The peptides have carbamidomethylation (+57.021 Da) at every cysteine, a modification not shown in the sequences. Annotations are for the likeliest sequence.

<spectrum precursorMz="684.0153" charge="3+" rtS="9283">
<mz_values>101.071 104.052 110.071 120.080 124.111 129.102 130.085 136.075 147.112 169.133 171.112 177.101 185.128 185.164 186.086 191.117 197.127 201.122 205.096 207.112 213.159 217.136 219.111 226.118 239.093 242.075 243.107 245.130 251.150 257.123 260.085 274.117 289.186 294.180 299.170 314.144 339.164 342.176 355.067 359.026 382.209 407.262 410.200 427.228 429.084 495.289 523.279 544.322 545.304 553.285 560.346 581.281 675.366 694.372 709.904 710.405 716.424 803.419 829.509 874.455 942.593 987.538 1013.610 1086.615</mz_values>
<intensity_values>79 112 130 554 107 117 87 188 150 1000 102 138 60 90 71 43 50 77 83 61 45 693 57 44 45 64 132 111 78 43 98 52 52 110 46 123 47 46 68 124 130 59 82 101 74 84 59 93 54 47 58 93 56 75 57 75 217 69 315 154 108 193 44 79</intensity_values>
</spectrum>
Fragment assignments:
101.071: Q immonium
104.052: M immonium
110.071: H immonium
120.080: F immonium
129.102: y1-H2O
130.085: y1-NH3
147.112: y1
217.136: a2
242.075: int. DGS-H2O
245.130: b2
260.085: int. DGS
294.180: y2
314.144: int. ANQ
342.176: int. NQV
407.262: y3
544.322: y4
675.366: y5
803.419: y6
874.455: y7
987.538: y8
1086.615: y9
Top hit: IMDGSFANQVLAQMHLFK, probability 99%
Modified residues: none; Theoretical neutral mass: 2049.0176 Da; Precursor mass error: +3.2 ppm; Intensity explained: 41%; Neutral mass: 2049.024 Da

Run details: The digest was prepared with trypsin. Spectra were recorded on Q Exactive using HCD fragmentation.